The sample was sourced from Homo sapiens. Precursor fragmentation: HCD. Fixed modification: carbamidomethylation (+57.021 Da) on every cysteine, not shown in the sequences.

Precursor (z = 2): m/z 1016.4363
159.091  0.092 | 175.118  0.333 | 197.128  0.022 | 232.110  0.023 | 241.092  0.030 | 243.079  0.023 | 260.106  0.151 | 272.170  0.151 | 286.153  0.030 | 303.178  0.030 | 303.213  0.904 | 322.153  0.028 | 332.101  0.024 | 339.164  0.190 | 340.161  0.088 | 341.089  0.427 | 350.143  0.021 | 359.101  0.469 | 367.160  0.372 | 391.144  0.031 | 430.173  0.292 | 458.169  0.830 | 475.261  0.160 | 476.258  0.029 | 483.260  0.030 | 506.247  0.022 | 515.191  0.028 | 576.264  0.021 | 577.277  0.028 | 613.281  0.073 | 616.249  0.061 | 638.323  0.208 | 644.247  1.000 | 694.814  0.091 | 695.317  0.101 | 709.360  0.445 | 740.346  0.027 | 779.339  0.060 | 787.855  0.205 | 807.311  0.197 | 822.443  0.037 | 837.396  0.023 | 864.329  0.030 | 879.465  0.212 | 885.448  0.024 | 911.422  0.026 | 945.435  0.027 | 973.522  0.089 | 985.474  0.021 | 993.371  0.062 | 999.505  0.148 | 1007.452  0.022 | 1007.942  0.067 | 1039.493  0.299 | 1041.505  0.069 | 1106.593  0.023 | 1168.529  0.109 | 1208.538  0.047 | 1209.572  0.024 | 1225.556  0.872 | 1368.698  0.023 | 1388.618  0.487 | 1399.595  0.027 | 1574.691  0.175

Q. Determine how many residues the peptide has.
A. The peptide has 17 residues.

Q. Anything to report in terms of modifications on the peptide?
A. Yes (cyclisation to pyroglutamate on the N-terminus).

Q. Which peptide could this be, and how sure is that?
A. (-17.03)-QSCVWYGECGIAYGDKR - 0.99

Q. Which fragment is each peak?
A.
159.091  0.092 immonium W | 175.118  0.333 y1 | 197.128  0.022 none | 232.110  0.023 int CV-28 | 241.092  0.030 none | 243.079  0.023 none | 260.106  0.151 int CV | 272.170  0.151 none | 286.153  0.030 int VW | 303.178  0.030 none | 303.213  0.904 y2 | 322.153  0.028 none | 332.101  0.024 none | 339.164  0.190 none | 340.161  0.088 none | 341.089  0.427 b3-18 | 350.143  0.021 none | 359.101  0.469 b3 | 367.160  0.372 none | 391.144  0.031 none | 430.173  0.292 a4 | 458.169  0.830 b4 | 475.261  0.160 y4 | 476.258  0.029 none | 483.260  0.030 none | 506.247  0.022 none | 515.191  0.028 none | 576.264  0.021 y10-17(2+) | 577.277  0.028 none | 613.281  0.073 y11(2+) | 616.249  0.061 a5 | 638.323  0.208 y5 | 644.247  1.000 b5 | 694.814  0.091 y12(2+) | 695.317  0.101 y12(2+) 13C | 709.360  0.445 y6 | 740.346  0.027 none | 779.339  0.060 y13-17(2+) | 787.855  0.205 y13(2+) | 807.311  0.197 b6 | 822.443  0.037 y7 | 837.396  0.023 none | 864.329  0.030 b7 | 879.465  0.212 y8 | 885.448  0.024 none | 911.422  0.026 none | 945.435  0.027 none | 973.522  0.089 none | 985.474  0.021 none | 993.371  0.062 b8 | 999.505  0.148 none | 1007.452  0.022 none | 1007.942  0.067 none | 1039.493  0.299 y9 | 1041.505  0.069 none | 1106.593  0.023 none | 1168.529  0.109 y10 | 1208.538  0.047 y11-17 | 1209.572  0.024 none | 1225.556  0.872 y11 | 1368.698  0.023 none | 1388.618  0.487 y12 | 1399.595  0.027 none | 1574.691  0.175 y13

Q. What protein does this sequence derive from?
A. NPC intracellular cholesterol transporter 1 (NPC1, O15118), residues 23 to 39.

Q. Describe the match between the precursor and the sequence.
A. The deviation from the calculated m/z of 1016.4380 is -1.7 ppm.